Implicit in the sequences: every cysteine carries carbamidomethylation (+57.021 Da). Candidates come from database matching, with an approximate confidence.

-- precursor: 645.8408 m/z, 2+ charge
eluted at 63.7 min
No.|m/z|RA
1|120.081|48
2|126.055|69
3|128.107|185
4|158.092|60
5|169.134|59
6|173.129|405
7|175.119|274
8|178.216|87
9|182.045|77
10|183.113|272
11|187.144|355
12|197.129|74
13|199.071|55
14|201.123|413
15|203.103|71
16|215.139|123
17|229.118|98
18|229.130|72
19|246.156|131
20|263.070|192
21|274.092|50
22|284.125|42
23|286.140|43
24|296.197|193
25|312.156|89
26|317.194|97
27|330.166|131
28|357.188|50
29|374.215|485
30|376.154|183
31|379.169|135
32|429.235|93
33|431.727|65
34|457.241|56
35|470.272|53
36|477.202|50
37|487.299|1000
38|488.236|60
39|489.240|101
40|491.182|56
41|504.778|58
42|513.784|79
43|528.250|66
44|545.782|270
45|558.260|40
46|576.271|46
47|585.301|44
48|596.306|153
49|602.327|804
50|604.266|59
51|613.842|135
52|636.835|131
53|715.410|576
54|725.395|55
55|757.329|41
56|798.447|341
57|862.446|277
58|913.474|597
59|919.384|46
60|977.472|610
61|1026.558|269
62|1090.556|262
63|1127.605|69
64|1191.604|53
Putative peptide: VTLDM(ox)LDLGAAR 0.99
Mods: oxidation on M5 | Elemental formula: C54H95N15O19S | Intensity explained: 89% | Backbone bonds with an ion: 11 of 11 | Protein's organism: Mus musculus | Peptide ends: one end was not made by the enzyme
Matched peaks: 158.092 (y(1)-NH3) | 173.129 (a(2)) | 175.119 (y(1)) | 183.113 (b(2)-H2O) | 187.144 (internal TL-CO) | 197.129 (internal TL-H2O) | 201.123 (b(2)) | 215.139 (internal TL) | 229.118 (internal LD) | 229.130 (y(2)-NH3) | 246.156 (y(2)) | 263.070 (internal DM(ox)) | 286.140 (internal DLG) | 296.197 (b(3)-H2O) | 312.156 (internal TLD-H2O) | 317.194 (y(3)) | 330.166 (internal TLD) | 357.188 (y(4)-NH3) | 374.215 (y(4)) | 376.154 (internal LDM(ox)) | 429.235 (b(4)) | 431.727 (y(8)(2+)) | 457.241 (y(9)-CH4SO(2+)) | 470.272 (y(5)-NH3) | 477.202 (internal TLDM(ox)) | 487.299 (y(5)) | 489.240 (y(9)(2+)) | 491.182 (internal DM(ox)LD) | 513.784 (y(10)-CH4SO(2+)) | 545.782 (y(10)(2+)) | 558.260 (b(5)-H2O) | 576.271 (b(5)) | 585.301 (y(6)-NH3) | 596.306 (y(11)(2+)) | 602.327 (y(6)) | 613.842 (p-CH4SO(2+)) | 636.835 (p-H2O(2+)) | 715.410 (y(7)) | 798.447 (y(8)-CH4SO) | 862.446 (y(8)) | 913.474 (y(9)-CH4SO) | 977.472 (y(9)) | 1026.558 (y(10)-CH4SO) | 1090.556 (y(10)) | 1127.605 (y(11)-CH4SO) | 1191.604 (y(11))

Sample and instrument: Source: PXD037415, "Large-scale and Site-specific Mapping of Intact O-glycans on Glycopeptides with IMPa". Species in the dataset: Homo sapiens and Mus musculus. Enzymatic digestion was performed using trypsin. Spectra were recorded on Orbitrap Fusion Lumos using HCD fragmentation.